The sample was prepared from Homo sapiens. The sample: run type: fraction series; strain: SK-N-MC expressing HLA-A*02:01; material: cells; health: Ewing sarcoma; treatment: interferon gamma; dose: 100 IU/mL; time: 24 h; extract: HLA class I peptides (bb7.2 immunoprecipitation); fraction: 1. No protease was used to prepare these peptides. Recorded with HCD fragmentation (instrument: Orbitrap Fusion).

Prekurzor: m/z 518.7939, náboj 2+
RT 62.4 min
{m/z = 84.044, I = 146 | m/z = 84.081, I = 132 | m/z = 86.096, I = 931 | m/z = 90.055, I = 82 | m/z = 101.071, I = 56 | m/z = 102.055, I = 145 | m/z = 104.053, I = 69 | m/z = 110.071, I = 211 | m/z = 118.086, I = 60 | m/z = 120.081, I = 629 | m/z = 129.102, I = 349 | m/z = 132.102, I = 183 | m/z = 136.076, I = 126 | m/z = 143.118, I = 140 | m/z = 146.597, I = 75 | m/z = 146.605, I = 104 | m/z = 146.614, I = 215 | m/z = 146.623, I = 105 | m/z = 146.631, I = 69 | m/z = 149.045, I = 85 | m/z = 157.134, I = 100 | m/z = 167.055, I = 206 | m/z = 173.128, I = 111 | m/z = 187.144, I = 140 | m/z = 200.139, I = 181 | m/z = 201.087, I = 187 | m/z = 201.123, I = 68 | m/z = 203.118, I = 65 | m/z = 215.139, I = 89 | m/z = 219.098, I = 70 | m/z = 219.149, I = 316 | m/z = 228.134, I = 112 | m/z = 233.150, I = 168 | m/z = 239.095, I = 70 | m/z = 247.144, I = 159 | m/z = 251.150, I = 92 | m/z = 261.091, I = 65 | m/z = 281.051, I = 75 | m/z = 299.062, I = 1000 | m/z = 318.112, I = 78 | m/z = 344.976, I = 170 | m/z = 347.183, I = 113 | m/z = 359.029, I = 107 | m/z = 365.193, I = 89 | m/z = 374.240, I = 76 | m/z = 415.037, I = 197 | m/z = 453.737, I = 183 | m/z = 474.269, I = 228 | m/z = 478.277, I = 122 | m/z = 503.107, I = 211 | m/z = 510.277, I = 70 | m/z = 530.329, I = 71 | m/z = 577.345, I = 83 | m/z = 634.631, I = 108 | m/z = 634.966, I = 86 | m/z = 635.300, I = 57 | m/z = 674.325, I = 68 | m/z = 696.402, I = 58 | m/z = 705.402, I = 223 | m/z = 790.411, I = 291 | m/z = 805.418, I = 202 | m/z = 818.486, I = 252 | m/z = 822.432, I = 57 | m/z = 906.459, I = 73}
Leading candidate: NLIHVQIEA
P(correct): 0.98
Modified residues: none | Chemical formula: C46H77N13O14 | Precursor error: +1.9 ppm | Backbone bonds with an ion: 6 of 8 | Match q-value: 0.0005 | Protein: Procollagen galactosyltransferase 2 (COLGALT2, Q8IYK4) | Observed mass: 1035.573 Da | Residues whose order the peaks leave open: N1-L2, I3-H4
Fragment annotation:
* 84.044 = imm. E-H2O
* 86.096 = imm. L/I
* 90.055 = y1+
* 101.071 = imm. Q
* 102.055 = imm. E
* 110.071 = imm. H
* 200.139 = a2+
* 201.087 = y2-H2O+
* 219.098 = y2+
* 228.134 = b2+
* 365.193 = internal-HVQ
* 474.269 = b8++
* 478.277 = b4+
* 510.277 = precursor-NH3++
* 577.345 = b5+
* 705.402 = b6+
* 818.486 = b7+